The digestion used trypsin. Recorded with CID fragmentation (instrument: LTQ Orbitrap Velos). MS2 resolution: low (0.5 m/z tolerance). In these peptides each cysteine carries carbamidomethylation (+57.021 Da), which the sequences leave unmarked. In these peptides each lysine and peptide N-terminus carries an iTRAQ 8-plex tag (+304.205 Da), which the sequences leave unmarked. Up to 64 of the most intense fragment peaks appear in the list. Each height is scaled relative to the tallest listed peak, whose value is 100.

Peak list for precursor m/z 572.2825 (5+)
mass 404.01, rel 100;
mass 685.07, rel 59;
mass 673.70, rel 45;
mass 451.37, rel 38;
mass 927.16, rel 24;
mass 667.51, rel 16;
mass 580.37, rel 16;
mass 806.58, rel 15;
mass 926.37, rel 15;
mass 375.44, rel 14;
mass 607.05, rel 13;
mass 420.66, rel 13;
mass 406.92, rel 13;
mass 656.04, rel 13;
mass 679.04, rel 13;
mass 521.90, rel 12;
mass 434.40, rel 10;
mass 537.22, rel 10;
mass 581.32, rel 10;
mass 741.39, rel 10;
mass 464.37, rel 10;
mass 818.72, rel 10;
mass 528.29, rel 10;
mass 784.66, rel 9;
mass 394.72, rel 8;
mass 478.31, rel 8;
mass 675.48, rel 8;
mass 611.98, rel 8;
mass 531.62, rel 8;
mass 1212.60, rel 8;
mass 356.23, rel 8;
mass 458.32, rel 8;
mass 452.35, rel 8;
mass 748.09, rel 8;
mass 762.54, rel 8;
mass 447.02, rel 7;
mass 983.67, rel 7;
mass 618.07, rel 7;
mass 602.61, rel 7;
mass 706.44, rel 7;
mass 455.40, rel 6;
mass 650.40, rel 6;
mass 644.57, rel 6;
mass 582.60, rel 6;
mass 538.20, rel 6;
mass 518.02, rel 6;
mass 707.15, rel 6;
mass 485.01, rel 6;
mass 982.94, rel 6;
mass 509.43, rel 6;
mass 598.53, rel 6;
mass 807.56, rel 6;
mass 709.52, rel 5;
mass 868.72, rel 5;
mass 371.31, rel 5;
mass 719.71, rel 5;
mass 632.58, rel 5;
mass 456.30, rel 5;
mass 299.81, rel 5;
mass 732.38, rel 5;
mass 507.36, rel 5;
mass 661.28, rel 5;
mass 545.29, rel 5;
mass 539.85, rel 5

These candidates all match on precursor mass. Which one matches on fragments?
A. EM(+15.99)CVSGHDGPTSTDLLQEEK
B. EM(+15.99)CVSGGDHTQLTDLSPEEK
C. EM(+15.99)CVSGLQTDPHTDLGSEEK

Answer: B

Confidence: 0.99
Ion assignments: y4^2 (404.01), b1 (434.40), y1 (451.37), y1 iso1 (452.35), b5^2 (464.37), y2 (580.37), y8^2 (611.98), y16^3 (673.70), y3 (709.52), y10^2 (732.38), b3 (741.39), y4 (806.58), y4 iso1 (807.56), b12^2 (818.72), b14^2 (926.37), b15^2 (982.94), y19^2 (1212.60)